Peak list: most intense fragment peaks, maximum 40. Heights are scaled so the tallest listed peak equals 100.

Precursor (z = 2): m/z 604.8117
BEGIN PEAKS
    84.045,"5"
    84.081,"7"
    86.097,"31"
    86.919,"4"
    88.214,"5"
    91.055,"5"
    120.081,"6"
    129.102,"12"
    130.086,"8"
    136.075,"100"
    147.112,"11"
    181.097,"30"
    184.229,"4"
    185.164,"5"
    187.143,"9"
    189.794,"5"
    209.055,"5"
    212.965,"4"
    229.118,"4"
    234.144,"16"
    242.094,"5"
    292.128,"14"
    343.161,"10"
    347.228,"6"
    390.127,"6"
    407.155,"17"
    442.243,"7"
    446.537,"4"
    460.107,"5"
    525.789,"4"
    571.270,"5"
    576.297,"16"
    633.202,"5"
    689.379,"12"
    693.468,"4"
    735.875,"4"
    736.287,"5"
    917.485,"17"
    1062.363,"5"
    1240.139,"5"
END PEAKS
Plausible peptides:
- YQDIINDISK | 99%
Mods: none | Elemental formula: C53H85N13O19 | Precursor mass error: +0.3 ppm | Explained intensity: 68% | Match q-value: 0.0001 | From protein: IQ motif containing GTPase activating protein 2 (IQGAP2, A0A671TM12) | Protein positions: 1482-1491 | Observed mass: 1207.609 Da | Stretches of unproven order: Y1-Q2, N6-D7
Labelled peaks:
84.045: imm(Q-NH3)
84.081: imm(K-NH3)
86.097: imm(L/I)
129.102: y1-H2O
130.086: y1-NH3
136.075: imm(Y)
147.112: y1
229.118: internal-DI
234.144: y2
292.128: b2
343.161: internal-IND
347.228: y3
390.127: b3-NH3
407.155: b3
576.297: y5
689.379: y6
917.485: y8

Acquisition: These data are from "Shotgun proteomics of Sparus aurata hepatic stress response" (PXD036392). Organism(s): Sparus aurata. Conditions of this sample: material: liver; trial: overcrowding; time: 54 days. Enzymatic digestion was performed using trypsin. The instrument was Q Exactive.